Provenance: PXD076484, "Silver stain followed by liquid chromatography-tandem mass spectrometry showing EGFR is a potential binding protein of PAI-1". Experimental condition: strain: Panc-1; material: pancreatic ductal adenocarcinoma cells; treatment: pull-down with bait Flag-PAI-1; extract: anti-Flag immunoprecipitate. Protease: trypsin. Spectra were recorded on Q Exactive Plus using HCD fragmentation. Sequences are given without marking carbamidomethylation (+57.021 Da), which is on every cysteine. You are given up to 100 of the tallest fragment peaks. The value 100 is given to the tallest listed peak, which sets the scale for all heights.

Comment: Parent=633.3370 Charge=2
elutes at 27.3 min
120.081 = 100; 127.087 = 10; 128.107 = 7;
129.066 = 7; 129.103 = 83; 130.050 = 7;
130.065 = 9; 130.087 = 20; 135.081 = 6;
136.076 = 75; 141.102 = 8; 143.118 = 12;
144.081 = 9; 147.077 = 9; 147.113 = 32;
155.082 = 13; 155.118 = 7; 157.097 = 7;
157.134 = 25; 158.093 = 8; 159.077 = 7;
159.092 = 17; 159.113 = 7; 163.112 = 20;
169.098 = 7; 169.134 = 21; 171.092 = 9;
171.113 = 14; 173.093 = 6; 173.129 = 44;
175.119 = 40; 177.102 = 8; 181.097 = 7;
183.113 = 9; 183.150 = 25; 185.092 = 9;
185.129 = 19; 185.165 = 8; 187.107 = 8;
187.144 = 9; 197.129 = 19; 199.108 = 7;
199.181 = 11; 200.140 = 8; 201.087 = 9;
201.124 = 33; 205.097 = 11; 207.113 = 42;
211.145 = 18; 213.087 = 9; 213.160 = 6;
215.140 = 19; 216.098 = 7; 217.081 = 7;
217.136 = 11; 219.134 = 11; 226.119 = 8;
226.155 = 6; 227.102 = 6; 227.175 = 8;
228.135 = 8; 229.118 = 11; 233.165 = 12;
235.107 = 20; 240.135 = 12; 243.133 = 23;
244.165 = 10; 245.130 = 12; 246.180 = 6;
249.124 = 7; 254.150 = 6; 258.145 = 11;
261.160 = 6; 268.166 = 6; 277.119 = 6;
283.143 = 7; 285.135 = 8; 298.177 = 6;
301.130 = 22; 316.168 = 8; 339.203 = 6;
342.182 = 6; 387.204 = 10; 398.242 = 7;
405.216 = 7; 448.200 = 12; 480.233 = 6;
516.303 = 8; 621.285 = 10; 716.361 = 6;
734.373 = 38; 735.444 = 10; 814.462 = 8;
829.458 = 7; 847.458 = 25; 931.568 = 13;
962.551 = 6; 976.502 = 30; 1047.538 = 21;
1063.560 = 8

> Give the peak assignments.
immonium F (120.081); y2-H2O+ (201.124); y2+ (219.134); b3-H2O+ (387.204); b3+ (405.216); b5+ (621.285); b6-H2O+ (716.361); b6+ (734.373); b7+ (847.458); b8+ (976.502); b9+ (1047.538)

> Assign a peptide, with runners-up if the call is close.
* KFESEILEAIS - 98%

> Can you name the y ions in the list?
y2.

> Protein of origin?
ATP-dependent RNA helicase A (DHX9, Q08211), residues 392 to 402.